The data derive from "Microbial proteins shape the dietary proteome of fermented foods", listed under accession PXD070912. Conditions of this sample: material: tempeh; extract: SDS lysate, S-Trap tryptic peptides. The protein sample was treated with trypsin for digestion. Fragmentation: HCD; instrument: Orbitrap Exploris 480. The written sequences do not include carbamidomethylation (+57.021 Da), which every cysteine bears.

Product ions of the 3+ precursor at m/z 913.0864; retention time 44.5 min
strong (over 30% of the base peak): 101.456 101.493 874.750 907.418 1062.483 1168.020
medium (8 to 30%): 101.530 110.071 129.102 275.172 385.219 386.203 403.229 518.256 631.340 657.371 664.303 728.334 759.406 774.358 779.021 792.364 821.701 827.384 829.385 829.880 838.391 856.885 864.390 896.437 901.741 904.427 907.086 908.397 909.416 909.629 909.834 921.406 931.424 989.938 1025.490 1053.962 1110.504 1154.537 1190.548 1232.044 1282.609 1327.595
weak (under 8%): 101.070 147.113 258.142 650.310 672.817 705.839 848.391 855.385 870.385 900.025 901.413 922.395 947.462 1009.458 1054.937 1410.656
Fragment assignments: y1 147.113 | y2 275.172 | y3 403.229 | y4 518.256 | y5 631.340 | y6 759.406 | y8 1025.490 | y9 1154.537 | y10 1282.609 | y11 1410.656 | y11++ 705.839 | y12++ 774.358 | y13++ 838.391 | y15++ 931.424 | y17++ 1009.458 | y22+++ 874.750 | b9 947.462 | b10 1062.483 | b11 1190.548 | b12 1327.595 | b12++ 664.303 | b13++ 728.334 | b14++ 792.364 | b15++ 856.885 | b16++ 921.406 | b17++ 989.938 | b18++ 1053.962 | b19++ 1110.504 | b20++ 1168.020 | b21++ 1232.044 | y1-H2O 129.102 | y2-NH3 258.142 | y3-H2O 385.219 | y3-NH3 386.203 | y13-H2O++ 829.385 | y13-NH3++ 829.880 | precursor-H2O+++ 907.086 | precursor-NH3+++ 907.418 | imm(Q) 101.070 | imm(H) 110.071
Best hit: DRDFSVGVADQHQQEEHQLDQQK [confident]
Elemental formula: C113H173N37O43 | Share of listed intensity explained: 69% | Backbone bonds with an ion: 17 of 22 | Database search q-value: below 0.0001